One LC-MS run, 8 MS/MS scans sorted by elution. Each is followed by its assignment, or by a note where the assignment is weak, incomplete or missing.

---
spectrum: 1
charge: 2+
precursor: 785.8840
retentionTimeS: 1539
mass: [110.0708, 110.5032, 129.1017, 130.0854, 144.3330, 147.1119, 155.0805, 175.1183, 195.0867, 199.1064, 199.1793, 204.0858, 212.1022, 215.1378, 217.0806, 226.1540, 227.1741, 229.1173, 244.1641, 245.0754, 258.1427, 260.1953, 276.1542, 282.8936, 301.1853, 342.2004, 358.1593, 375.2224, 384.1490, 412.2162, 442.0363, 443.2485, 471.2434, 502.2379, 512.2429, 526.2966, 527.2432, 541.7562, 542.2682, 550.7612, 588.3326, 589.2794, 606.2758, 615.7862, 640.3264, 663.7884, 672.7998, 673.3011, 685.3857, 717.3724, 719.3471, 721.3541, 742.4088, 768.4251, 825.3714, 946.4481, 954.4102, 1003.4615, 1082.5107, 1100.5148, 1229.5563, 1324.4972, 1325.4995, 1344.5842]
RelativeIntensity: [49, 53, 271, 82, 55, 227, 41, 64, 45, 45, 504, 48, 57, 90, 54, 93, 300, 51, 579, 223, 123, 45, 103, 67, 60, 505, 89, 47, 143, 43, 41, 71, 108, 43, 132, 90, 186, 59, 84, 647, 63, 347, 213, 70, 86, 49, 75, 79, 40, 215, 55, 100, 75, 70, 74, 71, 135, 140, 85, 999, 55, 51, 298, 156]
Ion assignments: y1 (147.11) | y2 (276.15) | y5 (589.28) | y6 (717.37) | y9 (946.45) | y10 (1003.46) | y10^2 (502.24) | y11 (1100.51) | y11^2 (550.76) | y12 (1229.56) | y13 (1344.58) | y13^2 (672.80) | b2 (227.17) | b3 (342.20) | b4 (471.24) | y1-18 (129.10) | y1-17 (130.09) | y2-18 (258.14) | y11-18 (1082.51) | y11-18^2 (541.76) | y12-18^2 (606.28) | y13-18^2 (663.79) | b8-18 (721.35) | a2 (199.18) | a4 (443.25) | internal PG (155.08) | internal PGG (212.10) | internal SE (217.08) | internal KP (226.15) | internal LD (229.12) | internal DE (245.08) | internal LDE (358.16) | internal PGGGD (384.15) | internal PGGGDK (512.24) | y13^2 iso1 (673.30)
Top candidate: LLDEPGGGDKPSEEK
Conf.: 99%
Mods: none
Precursor error: +0.8 ppm
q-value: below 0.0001

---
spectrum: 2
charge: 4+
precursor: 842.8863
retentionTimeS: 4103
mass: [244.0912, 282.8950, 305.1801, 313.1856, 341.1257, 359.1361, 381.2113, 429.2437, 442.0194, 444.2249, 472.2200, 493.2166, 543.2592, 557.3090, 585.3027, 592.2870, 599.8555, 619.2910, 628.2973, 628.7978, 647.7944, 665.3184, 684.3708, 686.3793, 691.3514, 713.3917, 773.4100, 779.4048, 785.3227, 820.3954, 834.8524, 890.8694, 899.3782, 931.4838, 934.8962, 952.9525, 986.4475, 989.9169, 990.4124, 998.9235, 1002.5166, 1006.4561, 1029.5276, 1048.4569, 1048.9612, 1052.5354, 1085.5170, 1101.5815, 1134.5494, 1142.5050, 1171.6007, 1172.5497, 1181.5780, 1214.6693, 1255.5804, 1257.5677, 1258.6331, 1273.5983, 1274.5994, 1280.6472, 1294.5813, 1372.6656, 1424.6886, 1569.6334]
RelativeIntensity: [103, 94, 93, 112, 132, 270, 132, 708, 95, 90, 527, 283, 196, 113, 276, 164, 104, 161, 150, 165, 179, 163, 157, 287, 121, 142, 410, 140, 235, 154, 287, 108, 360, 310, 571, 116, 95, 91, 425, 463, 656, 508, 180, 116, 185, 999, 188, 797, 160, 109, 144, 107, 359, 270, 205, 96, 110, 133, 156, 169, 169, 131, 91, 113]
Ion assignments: y4 (493.22) | y5 (592.29) | y6 (691.35) | y7 (820.40) | y9 (1006.46) | y10 (1134.55) | y11 (1294.58) | y11^2 (647.79) | y13 (1569.63) | y13^2 (785.32) | y14^2 (834.85) | y15^2 (899.38) | y16^2 (934.90) | y17^2 (998.92) | y18^2 (1048.46) | y20^2 (1142.51) | b7 (713.39) | b10 (1085.52) | b10^2 (543.26) | b11 (1172.55) | b12 (1273.60) | b13 (1372.67) | y15-17^2 (890.87) | y17-18^2 (989.92) | y17-17^2 (990.41) | b12-18 (1255.58) | b12-18^2 (628.30) | internal QD (244.09) | b12-18^2 iso1 (628.80) | y18^2 iso1 (1048.96) | b12 iso1 (1274.60)
Top candidate: VADTRGLEQDSTVQAEVC(cam)DC(cam)KGEEVVC(cam)TGR
Conf.: 99%
Mods: carbamidomethylation on C18, carbamidomethylation on C20 and carbamidomethylation on C27
Precursor error: +2.4 ppm
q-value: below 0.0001

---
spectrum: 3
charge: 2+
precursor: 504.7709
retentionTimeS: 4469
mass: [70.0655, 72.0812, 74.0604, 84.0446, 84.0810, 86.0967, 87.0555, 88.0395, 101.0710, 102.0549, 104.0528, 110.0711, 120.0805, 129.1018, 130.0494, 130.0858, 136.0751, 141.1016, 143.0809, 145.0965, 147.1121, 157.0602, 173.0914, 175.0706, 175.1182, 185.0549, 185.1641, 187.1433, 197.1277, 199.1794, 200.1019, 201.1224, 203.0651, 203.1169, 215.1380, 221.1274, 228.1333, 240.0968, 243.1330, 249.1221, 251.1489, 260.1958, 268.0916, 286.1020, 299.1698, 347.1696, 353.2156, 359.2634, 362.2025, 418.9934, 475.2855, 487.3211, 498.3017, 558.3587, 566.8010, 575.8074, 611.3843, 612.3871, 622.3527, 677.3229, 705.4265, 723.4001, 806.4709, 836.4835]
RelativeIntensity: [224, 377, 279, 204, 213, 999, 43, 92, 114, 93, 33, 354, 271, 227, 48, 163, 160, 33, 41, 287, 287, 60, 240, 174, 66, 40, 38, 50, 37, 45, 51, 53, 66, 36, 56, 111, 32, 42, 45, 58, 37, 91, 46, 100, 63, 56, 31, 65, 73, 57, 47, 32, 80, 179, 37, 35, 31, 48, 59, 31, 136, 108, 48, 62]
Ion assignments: y1 (147.11) | y2 (260.20) | y3 (359.26) | y4 (487.32) | y5 (558.36) | y6 (705.43) | y6^2 (353.22) | y7 (806.47) | b2 (203.07) | y1-18 (129.10) | y1-17 (130.09) | b2-18 (185.05) | b3-18 (286.10) | a1 (88.04) | a2 (175.07) | internal AQ (200.10) | internal TF-28 (221.13) | internal QV (228.13) | internal TF (249.12) | internal AQV (299.17) | internal FAQ (347.17) | imm V (72.08) | imm T (74.06) | imm Q-17 (84.04) | imm K-17 (84.08) | imm L/I (86.10) | imm Q (101.07) | imm F (120.08)
Top candidate: DSTFAQVLK
Conf.: 99%
Mods: none
Precursor error: -1.5 ppm
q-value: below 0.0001
Apparently also in the isolation window: TALTFLNTK, charge 2, m/z 504.79; its peaks: b2 (173.09) | y3 (362.20) | y4 (475.29) | y5 (622.35) | y6 (723.40) | y7 (836.48)

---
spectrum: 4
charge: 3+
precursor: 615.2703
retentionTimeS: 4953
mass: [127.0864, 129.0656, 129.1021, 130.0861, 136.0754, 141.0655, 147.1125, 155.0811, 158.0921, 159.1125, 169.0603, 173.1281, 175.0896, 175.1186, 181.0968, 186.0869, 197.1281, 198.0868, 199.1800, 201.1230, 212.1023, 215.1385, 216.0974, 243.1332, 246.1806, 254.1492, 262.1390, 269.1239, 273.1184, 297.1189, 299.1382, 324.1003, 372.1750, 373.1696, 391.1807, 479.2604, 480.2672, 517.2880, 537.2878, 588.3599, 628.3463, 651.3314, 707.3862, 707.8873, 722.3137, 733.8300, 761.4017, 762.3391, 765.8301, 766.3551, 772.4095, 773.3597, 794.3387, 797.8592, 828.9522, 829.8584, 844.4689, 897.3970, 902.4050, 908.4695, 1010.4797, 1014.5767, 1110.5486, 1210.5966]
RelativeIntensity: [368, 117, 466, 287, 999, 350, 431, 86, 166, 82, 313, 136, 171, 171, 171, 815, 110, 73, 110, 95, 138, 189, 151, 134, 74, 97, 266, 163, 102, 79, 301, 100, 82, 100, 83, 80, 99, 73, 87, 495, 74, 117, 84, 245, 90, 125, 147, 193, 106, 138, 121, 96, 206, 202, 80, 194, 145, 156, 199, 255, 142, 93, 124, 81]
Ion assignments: y1 (147.11) | y2 (262.14) | y3 (391.18) | y11^2 (722.31) | y12^2 (765.83) | y13^2 (794.34) | y14^2 (829.86) | b2 (186.09) | y1-18 (129.10) | y1-17 (130.09) | y3-18 (373.17) | y12-64^2 (733.83) | y13-64^2 (762.34) | y14-64^2 (797.86) | b2-17 (169.06) | b4-17 (297.12) | a2 (158.09) | internal AGS-18 (198.09) | internal AGS (216.10)
Top candidate: ANAGSLNMRDM(ox)FEEDK
Conf.: 45%
Could also be: ANAGSLNM(ox)RDMFEEDK (45%)
These differ only in where the modification sits.

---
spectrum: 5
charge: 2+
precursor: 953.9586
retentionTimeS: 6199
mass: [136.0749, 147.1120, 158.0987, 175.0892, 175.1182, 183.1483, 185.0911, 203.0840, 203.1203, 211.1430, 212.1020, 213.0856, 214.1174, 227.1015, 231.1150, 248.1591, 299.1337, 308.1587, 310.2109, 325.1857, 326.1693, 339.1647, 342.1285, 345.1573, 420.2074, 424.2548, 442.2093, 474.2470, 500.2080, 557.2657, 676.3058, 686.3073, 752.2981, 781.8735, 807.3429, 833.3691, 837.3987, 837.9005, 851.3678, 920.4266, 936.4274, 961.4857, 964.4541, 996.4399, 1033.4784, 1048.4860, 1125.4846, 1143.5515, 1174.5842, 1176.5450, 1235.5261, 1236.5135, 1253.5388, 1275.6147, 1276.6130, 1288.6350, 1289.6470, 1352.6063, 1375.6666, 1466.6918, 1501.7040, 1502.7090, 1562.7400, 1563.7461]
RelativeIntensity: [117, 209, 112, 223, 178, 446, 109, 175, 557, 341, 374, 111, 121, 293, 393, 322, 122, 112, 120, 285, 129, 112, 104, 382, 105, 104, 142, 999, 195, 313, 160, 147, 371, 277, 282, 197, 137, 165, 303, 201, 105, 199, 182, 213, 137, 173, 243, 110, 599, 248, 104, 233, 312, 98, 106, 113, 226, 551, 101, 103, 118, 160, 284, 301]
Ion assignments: y1 (147.11) | y2 (248.16) | y4 (420.21) | y5 (557.27) | y6 (686.31) | y7 (833.37) | y8 (996.44) | y9 (1125.48) | y10 (1253.54) | y11 (1352.61) | y13 (1562.74) | y13^2 (781.87) | b2 (231.12) | b3 (345.16) | b4 (442.21) | y10-18 (1235.53) | y10-17 (1236.51) | a2 (203.12) | internal PIV (310.21) | internal NPI (325.19) | internal VNPI (424.25) | imm Y (136.07) | y13 iso1 (1563.75)
Top candidate: MVNPIVQEYFEHGDTK
Conf.: 99%
Mods: none
Precursor error: +5.0 ppm
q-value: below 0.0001
Apparently also in the isolation window: AMSDPEVQQIMSDPAMR, charge 2, m/z 953.43; its peaks: y1 (175.12) | b2 (203.08) | y4 (474.25) | y6 (676.31) | y7 (807.34) | y8 (920.43) | y9 (1048.49) | y10 (1176.55) | y11 (1275.61) | y13 (1501.70)

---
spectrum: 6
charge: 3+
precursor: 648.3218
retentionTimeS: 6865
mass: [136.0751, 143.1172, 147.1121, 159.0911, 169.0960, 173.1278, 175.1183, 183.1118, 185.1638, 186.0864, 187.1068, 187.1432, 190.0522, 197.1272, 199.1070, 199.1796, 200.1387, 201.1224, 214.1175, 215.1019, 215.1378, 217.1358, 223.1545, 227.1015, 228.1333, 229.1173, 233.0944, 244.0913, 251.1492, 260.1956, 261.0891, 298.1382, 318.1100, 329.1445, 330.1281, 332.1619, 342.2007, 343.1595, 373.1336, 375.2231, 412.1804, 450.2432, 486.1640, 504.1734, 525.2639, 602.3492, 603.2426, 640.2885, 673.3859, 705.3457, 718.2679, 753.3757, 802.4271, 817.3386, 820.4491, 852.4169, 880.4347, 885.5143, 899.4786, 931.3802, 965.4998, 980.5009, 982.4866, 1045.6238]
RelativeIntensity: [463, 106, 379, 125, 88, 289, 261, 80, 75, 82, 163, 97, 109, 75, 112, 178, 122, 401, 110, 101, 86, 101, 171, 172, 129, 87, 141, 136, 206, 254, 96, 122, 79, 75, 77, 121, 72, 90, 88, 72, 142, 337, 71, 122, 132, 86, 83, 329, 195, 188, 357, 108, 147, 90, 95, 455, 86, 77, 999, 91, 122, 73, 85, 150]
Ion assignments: y1 (147.11) | y2 (260.20) | y3 (375.22) | y5 (602.35) | y6 (673.39) | y7 (802.43) | y8 (899.48) | y8^2 (450.24) | b2 (261.09) | b3 (318.11) | b5 (504.17) | b6 (603.24) | b7 (718.27) | b8 (817.34) | b9 (931.38) | b5-18 (486.16) | a2 (233.09) | internal GAD (244.09) | internal PEA (298.14) | internal DVN (329.14) | internal DVD (330.13) | internal IDI (342.20) | internal NID (343.16) | internal EGAD (373.13) | internal PEAN (412.18) | internal PEANI (525.26) | internal PEANID (640.29)
Top candidate: MEGADVDVNLPEANIDIK
Conf.: 99%
Mods: none
Precursor error: +4.2 ppm
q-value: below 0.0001

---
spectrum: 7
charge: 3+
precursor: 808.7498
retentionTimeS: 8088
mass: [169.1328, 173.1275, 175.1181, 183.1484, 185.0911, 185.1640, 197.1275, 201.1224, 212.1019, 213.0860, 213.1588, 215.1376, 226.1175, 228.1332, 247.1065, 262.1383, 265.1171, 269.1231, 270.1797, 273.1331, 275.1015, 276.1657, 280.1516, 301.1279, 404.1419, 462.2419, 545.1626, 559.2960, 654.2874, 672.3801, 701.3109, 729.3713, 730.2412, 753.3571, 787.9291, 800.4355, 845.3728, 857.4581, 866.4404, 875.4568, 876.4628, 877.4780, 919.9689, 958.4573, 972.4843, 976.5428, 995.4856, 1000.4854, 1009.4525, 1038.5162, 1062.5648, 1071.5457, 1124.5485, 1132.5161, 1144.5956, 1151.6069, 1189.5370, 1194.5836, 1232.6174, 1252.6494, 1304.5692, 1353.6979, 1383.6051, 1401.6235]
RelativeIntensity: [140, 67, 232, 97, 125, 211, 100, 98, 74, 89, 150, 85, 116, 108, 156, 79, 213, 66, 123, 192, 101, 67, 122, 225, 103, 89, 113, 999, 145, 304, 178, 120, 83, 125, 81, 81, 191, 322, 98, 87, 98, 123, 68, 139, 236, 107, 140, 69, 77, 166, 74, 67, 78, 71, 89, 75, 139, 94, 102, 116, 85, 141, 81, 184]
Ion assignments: y7 (875.46) | y8 (1038.52) | y9 (1151.61) | y10 (1252.65) | y11 (1353.70) | y18^2 (1062.56) | b2 (301.13) | b7 (845.37) | b8 (958.46) | b9 (1071.55) | y7-18 (857.46) | a2 (273.13)
Top candidate: HYNSTLELLTTLYQERDTVK
Conf.: 90%
Mods: none
Precursor error: -2.3 ppm
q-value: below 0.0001

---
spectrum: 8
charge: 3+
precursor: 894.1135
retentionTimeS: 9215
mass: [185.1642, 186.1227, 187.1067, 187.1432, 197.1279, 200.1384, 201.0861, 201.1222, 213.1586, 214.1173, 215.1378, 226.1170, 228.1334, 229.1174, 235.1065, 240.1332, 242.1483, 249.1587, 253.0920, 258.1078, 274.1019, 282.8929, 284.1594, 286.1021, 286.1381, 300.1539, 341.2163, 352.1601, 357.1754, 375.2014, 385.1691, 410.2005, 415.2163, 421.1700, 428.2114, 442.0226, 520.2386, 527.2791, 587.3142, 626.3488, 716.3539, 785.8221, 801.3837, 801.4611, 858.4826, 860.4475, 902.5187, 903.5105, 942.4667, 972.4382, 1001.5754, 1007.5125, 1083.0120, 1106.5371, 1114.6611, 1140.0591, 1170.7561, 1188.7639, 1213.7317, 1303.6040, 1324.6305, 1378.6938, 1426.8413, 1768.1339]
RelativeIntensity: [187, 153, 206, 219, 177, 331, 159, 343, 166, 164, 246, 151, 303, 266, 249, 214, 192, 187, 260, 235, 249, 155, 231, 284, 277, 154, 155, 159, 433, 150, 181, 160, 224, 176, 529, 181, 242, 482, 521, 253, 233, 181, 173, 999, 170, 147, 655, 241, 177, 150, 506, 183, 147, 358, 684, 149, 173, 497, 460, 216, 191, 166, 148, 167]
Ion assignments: y6 (587.31) | y7 (716.35) | y11 (1106.54) | b3 (274.10) | b4 (421.17) | b5 (520.24) | b13 (1303.60) | y2-18 (200.14) | y2-17 (201.12) | b8-18 (801.38)
Top candidate: SADFVVEAVGDNVGTLGFSVEGPSQAK
Conf.: 90%
Mods: none
Precursor error: +5.9 ppm
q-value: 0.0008

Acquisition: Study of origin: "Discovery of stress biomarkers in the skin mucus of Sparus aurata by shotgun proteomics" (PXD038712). Organism: Sparus aurata. Sample conditions: material: skin mucus; treatment: hypoxia. Digestion protease: trypsin. Instrument | Q Exactive.